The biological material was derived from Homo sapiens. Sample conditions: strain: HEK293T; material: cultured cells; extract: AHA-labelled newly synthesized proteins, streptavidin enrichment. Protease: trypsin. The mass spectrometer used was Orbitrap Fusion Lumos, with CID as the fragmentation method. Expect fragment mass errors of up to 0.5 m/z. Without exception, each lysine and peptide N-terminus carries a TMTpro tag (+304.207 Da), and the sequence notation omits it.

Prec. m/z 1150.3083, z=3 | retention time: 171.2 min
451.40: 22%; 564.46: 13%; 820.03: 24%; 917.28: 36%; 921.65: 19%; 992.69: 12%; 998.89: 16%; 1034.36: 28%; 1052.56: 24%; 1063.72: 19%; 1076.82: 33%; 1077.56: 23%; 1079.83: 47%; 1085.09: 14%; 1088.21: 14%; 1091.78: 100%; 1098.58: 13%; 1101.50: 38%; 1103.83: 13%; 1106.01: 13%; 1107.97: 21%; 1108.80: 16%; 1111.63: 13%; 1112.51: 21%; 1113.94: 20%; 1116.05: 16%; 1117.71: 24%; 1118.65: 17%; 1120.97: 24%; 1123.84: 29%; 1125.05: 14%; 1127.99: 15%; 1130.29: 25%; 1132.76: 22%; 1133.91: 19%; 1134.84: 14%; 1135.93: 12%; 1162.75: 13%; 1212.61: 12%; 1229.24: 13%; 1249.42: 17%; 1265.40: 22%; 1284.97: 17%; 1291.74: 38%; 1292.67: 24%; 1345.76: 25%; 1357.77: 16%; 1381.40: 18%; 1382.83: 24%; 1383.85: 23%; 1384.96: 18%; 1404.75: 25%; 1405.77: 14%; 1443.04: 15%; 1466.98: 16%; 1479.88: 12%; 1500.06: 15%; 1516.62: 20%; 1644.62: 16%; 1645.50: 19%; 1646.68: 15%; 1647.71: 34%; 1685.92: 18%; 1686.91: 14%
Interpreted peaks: none made
Call: no confident match
Neutral mass: 3447.903 Da